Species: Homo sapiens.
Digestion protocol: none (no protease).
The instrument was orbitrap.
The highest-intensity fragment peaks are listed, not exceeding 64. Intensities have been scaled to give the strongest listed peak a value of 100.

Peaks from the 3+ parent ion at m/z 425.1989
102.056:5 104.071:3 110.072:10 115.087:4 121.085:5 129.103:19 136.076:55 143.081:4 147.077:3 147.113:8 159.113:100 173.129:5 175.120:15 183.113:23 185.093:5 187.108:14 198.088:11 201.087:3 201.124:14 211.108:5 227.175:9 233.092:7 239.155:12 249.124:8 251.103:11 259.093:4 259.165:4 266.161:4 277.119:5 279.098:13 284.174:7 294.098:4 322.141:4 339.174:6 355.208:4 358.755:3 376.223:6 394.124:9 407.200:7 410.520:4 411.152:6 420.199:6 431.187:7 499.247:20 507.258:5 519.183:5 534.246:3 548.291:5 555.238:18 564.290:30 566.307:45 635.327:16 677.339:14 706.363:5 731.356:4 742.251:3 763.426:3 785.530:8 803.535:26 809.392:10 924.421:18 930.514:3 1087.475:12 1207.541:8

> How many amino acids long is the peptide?
Residue count: 11.

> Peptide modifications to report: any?
No modifications to list.

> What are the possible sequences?
SVYDDQPNAHK
Match confidence: near certain, 99%
Competing matches: nothing close

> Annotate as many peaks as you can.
{"a2": 159.11, "imm(Y)": 136.08, "y5": 566.31, "y1-H2O": 129.10, "y8": 924.42, "b10-H2O²⁺": 555.24, "b2": 187.11, "y6-NH3": 677.34, "internal YD": 279.10, "y9": 1087.48, "internal YD-CO": 251.10, "y7": 809.39, "imm(H)": 110.07, "internal YDD": 394.12, "y1": 147.11, "y2": 284.17, "y6-NH3²⁺": 339.17, "internal PNAH": 420.20, "y3": 355.21, "y2-H2O": 266.16}

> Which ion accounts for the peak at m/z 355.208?
mz=355.208; ion=y3; description=the last 3 residues (AHK), charge 1+

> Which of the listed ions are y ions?
y1, y2, y3, y5, y7, y8 and y9.

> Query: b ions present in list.
b2.